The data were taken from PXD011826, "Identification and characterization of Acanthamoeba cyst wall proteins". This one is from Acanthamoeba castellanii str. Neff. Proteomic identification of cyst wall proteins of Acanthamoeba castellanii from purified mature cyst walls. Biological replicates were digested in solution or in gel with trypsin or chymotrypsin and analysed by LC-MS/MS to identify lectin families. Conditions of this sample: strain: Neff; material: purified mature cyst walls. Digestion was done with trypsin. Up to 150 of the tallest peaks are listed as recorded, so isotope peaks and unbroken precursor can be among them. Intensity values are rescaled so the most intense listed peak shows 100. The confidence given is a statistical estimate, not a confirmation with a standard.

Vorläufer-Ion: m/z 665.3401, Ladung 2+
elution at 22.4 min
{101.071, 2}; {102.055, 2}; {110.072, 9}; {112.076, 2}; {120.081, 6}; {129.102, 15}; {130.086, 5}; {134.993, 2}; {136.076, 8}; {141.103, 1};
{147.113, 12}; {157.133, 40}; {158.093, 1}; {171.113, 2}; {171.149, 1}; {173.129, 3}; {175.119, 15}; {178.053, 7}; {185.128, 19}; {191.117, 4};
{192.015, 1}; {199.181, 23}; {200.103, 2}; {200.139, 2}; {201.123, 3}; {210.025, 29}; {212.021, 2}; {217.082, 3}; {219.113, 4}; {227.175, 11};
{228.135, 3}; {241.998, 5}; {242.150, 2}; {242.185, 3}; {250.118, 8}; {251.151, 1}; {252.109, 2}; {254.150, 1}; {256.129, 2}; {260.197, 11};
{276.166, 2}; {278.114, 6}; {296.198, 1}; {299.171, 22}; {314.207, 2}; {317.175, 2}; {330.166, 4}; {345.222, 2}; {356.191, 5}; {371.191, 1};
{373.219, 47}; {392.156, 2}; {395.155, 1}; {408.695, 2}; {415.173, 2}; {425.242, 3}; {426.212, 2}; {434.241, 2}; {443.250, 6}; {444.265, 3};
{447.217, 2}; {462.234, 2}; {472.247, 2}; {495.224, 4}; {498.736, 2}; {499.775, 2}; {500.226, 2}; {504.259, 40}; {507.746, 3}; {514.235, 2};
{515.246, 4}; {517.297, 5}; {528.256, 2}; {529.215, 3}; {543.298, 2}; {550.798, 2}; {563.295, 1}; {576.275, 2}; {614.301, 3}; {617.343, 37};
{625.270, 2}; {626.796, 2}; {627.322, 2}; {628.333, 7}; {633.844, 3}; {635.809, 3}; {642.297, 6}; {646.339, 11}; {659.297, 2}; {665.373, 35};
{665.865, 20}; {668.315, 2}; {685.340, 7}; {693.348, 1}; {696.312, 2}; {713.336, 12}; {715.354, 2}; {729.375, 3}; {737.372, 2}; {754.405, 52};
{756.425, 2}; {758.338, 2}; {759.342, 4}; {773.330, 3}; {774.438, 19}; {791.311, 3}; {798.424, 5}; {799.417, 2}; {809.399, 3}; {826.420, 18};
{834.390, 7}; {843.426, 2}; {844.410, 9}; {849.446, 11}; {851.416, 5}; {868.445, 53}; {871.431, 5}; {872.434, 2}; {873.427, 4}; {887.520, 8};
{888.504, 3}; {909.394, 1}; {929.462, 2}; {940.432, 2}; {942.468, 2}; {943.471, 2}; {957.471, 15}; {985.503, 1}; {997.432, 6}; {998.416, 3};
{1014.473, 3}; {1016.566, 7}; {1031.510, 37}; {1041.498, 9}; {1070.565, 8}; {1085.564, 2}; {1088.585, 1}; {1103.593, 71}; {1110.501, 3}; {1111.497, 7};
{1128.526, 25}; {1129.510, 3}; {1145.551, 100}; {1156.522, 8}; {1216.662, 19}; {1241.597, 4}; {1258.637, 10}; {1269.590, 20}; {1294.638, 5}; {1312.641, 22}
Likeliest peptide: AINYNHLMPTR
Estimated confidence: near certain, 99%
Modifications: none
Molecular formula: C58H92N18O16S
Calculated monoisotopic mass: 1328.6659 Da
Precursor error: -0.2 ppm
Backbone bonds with an ion: 10 of 10
Taxon: Acanthamoeba castellanii
Neutral mass: 1328.666 Da
Stretches of unproven order: none
Annotation: immonium H at 110.072, immonium Y at 136.076, a2 at 157.133, y1-NH3 at 158.093, y1 at 175.119, b2 at 185.128, internal IN-CO at 200.139, internal IN at 228.135, internal NY-CO at 250.118, internal HL at 251.151, internal NH at 252.109, y2 at 276.166, internal NY at 278.114, b3 at 299.171, y3-NH3 at 356.191, y3 at 373.219, internal NYN at 392.156, internal YNH at 415.173, y7-NH3 2+ at 426.212, a4 at 434.241, b4 at 462.234, y4 at 504.259, y8-NH3 2+ at 507.746, internal YNHL at 528.256, internal NYNH at 529.215, b5 at 576.275, y5 at 617.343, a6 at 685.340, b6-NH3 at 696.312, b6 at 713.336, y6-NH3 at 737.372, y6 at 754.405, a7 at 798.424, b7-NH3 at 809.399, b7 at 826.420, y7-NH3 at 851.416, y7 at 868.445, b8-NH3 at 940.432, y8-NH3 at 1014.473, y8 at 1031.510, y9-NH3 at 1128.526, y9 at 1145.551, y10 at 1258.637